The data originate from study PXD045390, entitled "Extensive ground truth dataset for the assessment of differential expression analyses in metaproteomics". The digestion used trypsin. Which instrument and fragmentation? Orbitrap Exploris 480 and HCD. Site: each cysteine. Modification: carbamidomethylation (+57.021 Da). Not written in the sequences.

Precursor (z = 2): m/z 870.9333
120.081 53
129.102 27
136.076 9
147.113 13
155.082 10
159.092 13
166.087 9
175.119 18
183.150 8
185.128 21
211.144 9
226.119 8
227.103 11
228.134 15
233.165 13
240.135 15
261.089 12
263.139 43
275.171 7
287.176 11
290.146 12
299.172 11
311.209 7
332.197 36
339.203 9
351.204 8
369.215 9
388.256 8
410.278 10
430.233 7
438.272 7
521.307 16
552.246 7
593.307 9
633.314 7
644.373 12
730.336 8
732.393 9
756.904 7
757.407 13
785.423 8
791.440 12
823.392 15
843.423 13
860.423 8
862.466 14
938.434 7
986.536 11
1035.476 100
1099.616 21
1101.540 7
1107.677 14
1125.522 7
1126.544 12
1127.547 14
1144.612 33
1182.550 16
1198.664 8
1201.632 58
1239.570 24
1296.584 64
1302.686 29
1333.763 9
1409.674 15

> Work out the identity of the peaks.
- 1035.476: y9
- 1296.584: y12
- 120.081: imm(F)
- 332.197: b3
- 1239.570: y11
- 185.128: b2
- 175.119: y1
- 1182.550: y10
- 228.134: int LGG
- 1409.674: y13
- 823.392: y7
- 290.146: y2
- 785.423: b8-18
- 938.434: y8
- 552.246: y4

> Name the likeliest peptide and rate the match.
IAFLGGFPDTAVFDDR
Est. probability: 99%

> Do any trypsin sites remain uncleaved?
The peptide contains none.

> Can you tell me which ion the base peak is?
The peak at m/z 1035.476 is the ion y9, which here means the last 9 residues (PDTAVFDDR), charge 1+.

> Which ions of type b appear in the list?
b2 and b3.

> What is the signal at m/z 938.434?
The ion y8 accounts for m/z 938.434: the last 8 residues (DTAVFDDR), charge 1+.